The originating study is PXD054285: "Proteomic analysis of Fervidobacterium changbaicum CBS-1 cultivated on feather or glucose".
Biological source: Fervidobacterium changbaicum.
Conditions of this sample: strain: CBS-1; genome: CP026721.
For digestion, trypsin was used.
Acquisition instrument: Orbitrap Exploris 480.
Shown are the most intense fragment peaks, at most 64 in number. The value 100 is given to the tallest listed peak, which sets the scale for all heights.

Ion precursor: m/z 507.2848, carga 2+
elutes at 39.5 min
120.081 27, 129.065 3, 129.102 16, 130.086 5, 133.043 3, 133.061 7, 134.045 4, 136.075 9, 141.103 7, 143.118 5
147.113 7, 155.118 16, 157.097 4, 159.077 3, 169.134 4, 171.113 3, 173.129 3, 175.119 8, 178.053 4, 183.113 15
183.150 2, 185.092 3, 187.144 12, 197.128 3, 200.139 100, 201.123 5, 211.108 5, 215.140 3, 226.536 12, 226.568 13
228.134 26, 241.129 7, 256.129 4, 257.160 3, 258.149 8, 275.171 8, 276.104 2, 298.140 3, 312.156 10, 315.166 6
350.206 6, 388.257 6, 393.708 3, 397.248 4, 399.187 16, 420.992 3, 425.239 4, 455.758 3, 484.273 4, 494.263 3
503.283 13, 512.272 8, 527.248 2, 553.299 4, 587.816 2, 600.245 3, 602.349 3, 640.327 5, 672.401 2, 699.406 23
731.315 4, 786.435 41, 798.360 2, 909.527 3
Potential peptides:
#1 NLSPVEVQK (confidence 0.65)
#2 NISPVDIQK (confidence 0.25)
Observed mass: 1012.555 Da
Assignments (top candidate):
- 129.102: y(1)-H2O
- 130.086: y(1)-NH3
- 147.113: y(1)
- 157.097: internal-SP-CO
- 169.134: internal-PV-CO
- 173.129: internal-LS-CO
- 183.113: internal-LS-H2O
- 185.092: internal-SP
- 197.128: internal-PV
- 200.139: a(2)
- 201.123: internal-LS
- 211.108: b(2)-NH3
- 228.134: b(2)
- 257.160: y(2)-H2O
- 275.171: y(2)
- 298.140: b(3)-NH3
- 315.166: b(3)
- 350.206: y(6)^2+
- 425.239: internal-PVEV
- 494.263: b(5)-NH3
- 503.283: y(4)
- 553.299: internal-PVEVQ
- 602.349: y(5)
- 640.327: b(6)
- 699.406: y(6)
- 786.435: y(7)